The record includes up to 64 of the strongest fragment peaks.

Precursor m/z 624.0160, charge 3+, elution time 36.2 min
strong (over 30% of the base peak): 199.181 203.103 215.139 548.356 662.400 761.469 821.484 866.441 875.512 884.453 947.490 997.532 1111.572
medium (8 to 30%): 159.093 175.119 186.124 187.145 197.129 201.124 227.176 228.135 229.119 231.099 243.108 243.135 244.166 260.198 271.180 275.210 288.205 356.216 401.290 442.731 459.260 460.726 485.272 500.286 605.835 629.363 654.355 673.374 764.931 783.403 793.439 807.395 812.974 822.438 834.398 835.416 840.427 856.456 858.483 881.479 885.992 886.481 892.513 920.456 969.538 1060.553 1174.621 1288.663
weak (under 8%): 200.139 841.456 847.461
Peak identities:
ion	m/z
y2 +KK	275.210
y7	834.398
y8 +I	947.490
y9 +I	1060.553
y10 +N	1174.621
y11 +N	1288.663
y14^2+ +EIL	822.438
b2 +II	227.176
b3 +E	356.216
b7-17	793.439
a2	199.181
Leading candidate: IIEILNNIINNSEDKK
Assignment confidence: secure, 99%
Elemental formula: C81H140N22O28; Share of listed intensity explained: 16%; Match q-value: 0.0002; Measured neutral mass: 1869.026 Da
Likely interfering peptide: TELRPGETLNVNFLLR, 3+, precursor 624.68. Ions: y1 175.119, b2 231.099, y2 288.205, y3 401.290, b4 500.286, y4 548.356, y5 662.400, y6 761.469, b7 783.403, y7 875.512, b8 884.453, b9 997.532

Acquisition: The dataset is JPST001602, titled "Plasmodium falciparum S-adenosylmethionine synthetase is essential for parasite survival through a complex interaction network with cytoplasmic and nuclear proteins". Proteins were cut into peptides with trypsin. Peptides were fragmented with HCD.